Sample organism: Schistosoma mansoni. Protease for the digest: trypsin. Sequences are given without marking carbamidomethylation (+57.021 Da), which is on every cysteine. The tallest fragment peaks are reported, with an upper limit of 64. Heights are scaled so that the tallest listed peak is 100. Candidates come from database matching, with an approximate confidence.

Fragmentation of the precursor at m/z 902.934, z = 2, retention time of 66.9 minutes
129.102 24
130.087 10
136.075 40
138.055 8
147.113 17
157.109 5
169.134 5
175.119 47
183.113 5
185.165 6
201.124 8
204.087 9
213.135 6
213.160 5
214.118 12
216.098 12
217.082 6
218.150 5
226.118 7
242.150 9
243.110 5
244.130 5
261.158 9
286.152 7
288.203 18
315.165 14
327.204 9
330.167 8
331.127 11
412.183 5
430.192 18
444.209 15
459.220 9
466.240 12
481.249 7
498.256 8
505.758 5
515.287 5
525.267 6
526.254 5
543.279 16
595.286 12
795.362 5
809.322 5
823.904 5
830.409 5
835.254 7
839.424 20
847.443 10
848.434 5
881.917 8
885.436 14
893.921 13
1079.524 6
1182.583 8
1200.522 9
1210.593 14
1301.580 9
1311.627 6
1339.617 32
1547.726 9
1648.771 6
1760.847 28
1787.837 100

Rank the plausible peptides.
RTVFTGANYAEEYQR, probability 0.99

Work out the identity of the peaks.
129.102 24 none
130.087 10 none
136.075 40 imm(Y)
138.055 8 none
147.113 17 none
157.109 5 y1-18
169.134 5 none
175.119 47 y1
183.113 5 none
185.165 6 none
201.124 8 none
204.087 9 none
213.135 6 none
213.160 5 none
214.118 12 none
216.098 12 none
217.082 6 none
218.150 5 none
226.118 7 none
242.150 9 none
243.110 5 int GAN
244.130 5 none
261.158 9 none
286.152 7 y2-17
288.203 18 none
315.165 14 none
327.204 9 none
330.167 8 none
331.127 11 none
412.183 5 none
430.192 18 none
444.209 15 none
459.220 9 none
466.240 12 y3
481.249 7 none
498.256 8 none
505.758 5 b9^2+
515.287 5 none
525.267 6 none
526.254 5 none
543.279 16 none
595.286 12 y4
795.362 5 y6
809.322 5 none
823.904 5 none
830.409 5 b8-17
835.254 7 none
839.424 20 none
847.443 10 b8
848.434 5 none
881.917 8 none
885.436 14 none
893.921 13 prec-18^2+
1079.524 6 none
1182.583 8 none
1200.522 9 y10
1210.593 14 b11
1301.580 9 y11
1311.627 6 a12
1339.617 32 b12
1547.726 9 y13
1648.771 6 y14
1760.847 28 none
1787.837 100 none

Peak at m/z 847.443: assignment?
At m/z 847.443: b8, corresponding to the first 8 residues (RTVFTGAN), charge 1+.

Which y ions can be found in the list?
y1, y3, y4, y6, y10, y11, y13 and y14.

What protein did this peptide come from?
Troponin t, invertebrate, putative (A0A5K4EZE2), residues 277 to 291 (not unique: other genes encoding it, 1).

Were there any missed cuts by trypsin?
The sequence shows 1: after R1.